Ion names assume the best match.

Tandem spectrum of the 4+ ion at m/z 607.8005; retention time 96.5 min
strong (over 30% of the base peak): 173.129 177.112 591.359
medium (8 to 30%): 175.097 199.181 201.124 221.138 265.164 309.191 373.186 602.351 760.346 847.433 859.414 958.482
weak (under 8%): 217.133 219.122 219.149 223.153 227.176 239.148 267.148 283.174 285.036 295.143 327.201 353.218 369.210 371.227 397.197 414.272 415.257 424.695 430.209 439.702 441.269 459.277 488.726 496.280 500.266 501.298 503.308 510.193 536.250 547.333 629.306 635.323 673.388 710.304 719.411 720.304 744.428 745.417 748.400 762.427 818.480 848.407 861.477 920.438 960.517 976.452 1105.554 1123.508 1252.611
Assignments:
a2	173.129
b2	201.124
y7 2+	430.209
y4	500.266
y5	629.306
b7	710.304
y6	760.346
y7	859.414
b9	920.438
y8	958.482
y9	1105.554
y10	1252.611
Best hit: SLDADHAPLQQFFVVMEHCLK
Match confidence: confident
Chemical formula: C109H166N28O31S2
Calculated monoisotopic mass: 2427.1715 Da
Precursor mass error: +0.6 ppm
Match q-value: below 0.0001
Protein match: RUN and FYVE domain-containing protein 1 (RUFY1, Q96T51)
Residues: 137-157
Taxon: Homo sapiens
Order taken from the database: S1-L2, D3-A7, P8-L9, H18-K21
Likely co-fragmented peptide: ILPFQYVLCAATSPAVK [z=3] - b2 227.176, y4 414.272, y6 602.351, y7 673.388, y8 744.428, y9 847.433, y10 960.517

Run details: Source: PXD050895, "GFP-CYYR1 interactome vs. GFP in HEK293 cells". The analysed material came from Homo sapiens. The study asks which proteins interact with the previously uncharacterised protein CYYR1. HEK293 cells were transfected with GFP-CYYR1 or GFP alone, and lysates were purified on GFP-Trap resin and compared by label-free quantitative proteomics, with five biological replicates per condition. Proteins were cut into peptides with trypsin. Instrument: Q Exactive HF-X, HCD.